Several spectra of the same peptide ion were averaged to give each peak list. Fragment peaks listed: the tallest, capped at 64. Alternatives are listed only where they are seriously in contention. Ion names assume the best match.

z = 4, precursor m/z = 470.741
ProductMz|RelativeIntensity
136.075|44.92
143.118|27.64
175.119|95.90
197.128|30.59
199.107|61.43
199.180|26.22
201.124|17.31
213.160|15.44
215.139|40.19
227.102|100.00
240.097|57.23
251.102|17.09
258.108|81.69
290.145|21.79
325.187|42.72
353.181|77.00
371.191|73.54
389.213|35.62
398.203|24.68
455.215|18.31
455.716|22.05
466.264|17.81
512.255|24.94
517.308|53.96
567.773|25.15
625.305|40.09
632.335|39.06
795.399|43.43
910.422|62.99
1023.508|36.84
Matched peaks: imm(Y) = 136.075; y(1) = 175.119; internal PE-28 = 199.107; internal PE = 227.102; b(2)-18 = 240.097; b(2) = 258.108; y(2) = 290.145; b(3)-18 = 353.181; b(3) = 371.191; y(3) = 389.213; y(6)^2 = 398.203; internal PEID = 455.215; y(7)^2 = 455.716; b(4)-18 = 466.264; y(8)^2 = 512.255; y(4) = 517.308; y(9)-18^2 = 567.773; y(10)^2 = 625.305; y(5) = 632.335; y(6) = 795.399; y(7) = 910.422; y(8) = 1023.508
Assignment: EQIIFPEIDYDKVDR
Certainty: almost certain
PTMs: none | Molecular formula: C85H130N20O28 | Calculated monoisotopic mass: 1878.9363 Da | Protein match: Large ribosomal subunit protein uL5 (rplE, P62399) | Protein's organism: Escherichia coli

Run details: The sample originates from Escherichia coli. Fragmentation method: HCD.